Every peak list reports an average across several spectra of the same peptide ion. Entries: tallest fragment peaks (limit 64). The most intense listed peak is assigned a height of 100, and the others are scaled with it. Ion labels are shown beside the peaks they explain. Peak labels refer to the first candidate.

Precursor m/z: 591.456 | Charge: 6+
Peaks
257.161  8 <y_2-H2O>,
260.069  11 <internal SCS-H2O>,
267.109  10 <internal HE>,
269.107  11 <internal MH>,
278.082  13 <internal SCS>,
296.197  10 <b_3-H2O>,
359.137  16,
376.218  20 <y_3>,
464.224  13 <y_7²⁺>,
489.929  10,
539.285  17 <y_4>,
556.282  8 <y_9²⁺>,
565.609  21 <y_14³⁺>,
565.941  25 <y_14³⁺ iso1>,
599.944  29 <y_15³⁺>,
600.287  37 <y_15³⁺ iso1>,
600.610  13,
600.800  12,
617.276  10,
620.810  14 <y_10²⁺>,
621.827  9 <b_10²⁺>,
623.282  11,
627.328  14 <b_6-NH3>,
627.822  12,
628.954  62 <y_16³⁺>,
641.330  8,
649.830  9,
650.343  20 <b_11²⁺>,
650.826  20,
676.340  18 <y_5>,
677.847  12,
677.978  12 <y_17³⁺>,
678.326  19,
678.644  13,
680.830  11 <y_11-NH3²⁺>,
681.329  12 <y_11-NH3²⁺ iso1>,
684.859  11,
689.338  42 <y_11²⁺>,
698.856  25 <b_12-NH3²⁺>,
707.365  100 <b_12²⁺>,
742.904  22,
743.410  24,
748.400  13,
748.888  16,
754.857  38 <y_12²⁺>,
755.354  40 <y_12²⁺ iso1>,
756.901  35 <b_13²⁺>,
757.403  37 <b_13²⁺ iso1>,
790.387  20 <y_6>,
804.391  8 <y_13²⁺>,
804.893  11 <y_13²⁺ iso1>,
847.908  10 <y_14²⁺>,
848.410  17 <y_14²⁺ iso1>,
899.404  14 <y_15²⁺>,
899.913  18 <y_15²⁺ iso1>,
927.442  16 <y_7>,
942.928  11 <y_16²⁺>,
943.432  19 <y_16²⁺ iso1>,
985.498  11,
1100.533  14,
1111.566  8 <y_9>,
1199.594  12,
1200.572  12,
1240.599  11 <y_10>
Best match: LTVDKSRWQQGNVFSCSVMHEALHNHYTQK (prob. 0.99)
Share of listed intensity explained: 75% | Bonds covered: 17 of 29

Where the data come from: Fragmented using HCD.